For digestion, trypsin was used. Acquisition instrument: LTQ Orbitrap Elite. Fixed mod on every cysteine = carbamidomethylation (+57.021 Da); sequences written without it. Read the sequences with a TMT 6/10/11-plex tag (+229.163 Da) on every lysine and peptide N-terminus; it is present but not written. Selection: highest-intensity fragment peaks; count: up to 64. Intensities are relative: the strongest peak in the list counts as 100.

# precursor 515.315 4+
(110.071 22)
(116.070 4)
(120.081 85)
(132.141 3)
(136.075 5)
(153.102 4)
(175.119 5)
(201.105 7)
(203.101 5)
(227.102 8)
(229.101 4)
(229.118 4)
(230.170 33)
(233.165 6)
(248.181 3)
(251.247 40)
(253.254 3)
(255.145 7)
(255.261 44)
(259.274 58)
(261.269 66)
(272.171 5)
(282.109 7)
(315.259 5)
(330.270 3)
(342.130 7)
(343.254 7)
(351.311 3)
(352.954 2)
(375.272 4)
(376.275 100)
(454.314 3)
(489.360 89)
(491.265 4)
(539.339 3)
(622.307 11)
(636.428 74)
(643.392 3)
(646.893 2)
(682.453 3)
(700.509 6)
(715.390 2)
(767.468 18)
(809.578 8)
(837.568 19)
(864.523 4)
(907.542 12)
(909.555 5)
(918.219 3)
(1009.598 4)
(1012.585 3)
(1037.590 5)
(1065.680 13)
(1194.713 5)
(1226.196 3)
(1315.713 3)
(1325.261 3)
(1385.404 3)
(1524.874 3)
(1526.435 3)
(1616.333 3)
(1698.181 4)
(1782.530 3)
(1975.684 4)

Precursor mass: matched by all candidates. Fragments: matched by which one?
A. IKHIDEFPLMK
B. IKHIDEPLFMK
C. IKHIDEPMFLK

C (IKHIDEPMFLK).

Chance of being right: 99%
Ions assigned: {"110.071": "imm. H", "120.081": "imm. F", "201.105": "PM-28 internal", "227.102": "EP internal", "229.101": "PM internal", "229.118": "ID internal", "230.170": "intact tag", "315.259": "a1", "342.130": "DEP internal", "343.254": "b1", "376.275": "y1", "489.360": "y2", "636.428": "y3", "700.509": "b2", "767.468": "y4", "809.578": "a3", "837.568": "b3", "864.523": "y5", "1065.680": "b5", "1194.713": "b6"}